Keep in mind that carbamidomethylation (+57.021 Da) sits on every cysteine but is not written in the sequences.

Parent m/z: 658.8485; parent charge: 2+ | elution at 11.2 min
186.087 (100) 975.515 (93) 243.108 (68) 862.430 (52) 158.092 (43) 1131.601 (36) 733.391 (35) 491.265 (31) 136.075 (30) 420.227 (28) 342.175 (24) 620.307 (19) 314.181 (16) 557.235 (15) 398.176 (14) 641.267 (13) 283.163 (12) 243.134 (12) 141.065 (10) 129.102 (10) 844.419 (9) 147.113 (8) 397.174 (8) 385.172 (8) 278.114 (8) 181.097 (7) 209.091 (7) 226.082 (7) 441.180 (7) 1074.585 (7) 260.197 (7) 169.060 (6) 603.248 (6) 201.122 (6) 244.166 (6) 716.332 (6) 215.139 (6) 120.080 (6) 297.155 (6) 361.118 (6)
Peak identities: b2 = 186.087, y8 = 975.515, b3 = 243.108, y7 = 862.430, a2 = 158.092, y10 = 1131.601, y6 = 733.391, y4 = 491.265, y3 = 420.227, b4 = 342.175, y5 = 620.307, a4 = 314.181, int. IE = 243.134, y1-H2O = 129.102, y7-H2O = 844.419, y1 = 147.113, b3-NH3 = 226.082, y9 = 1074.585, y2 = 260.197, b2-NH3 = 169.060, int. IE-CO = 215.139, int. EAC = 361.118
Potential peptides:
1. NAGVIELEACIK (near certain, 99%)
Formula: C56H97N15O19S
Calculated monoisotopic mass: 1315.6806 Da
Mass error: +1.4 ppm
Matched intensity: 78%
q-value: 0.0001
Precursor neutral mass: 1315.682 Da

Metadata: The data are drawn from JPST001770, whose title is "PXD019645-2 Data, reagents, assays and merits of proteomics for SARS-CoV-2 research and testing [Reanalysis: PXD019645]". Proteins were proteolysed with trypsin. The mass spectrometer used for acquisition was Orbitrap Fusion Lumos.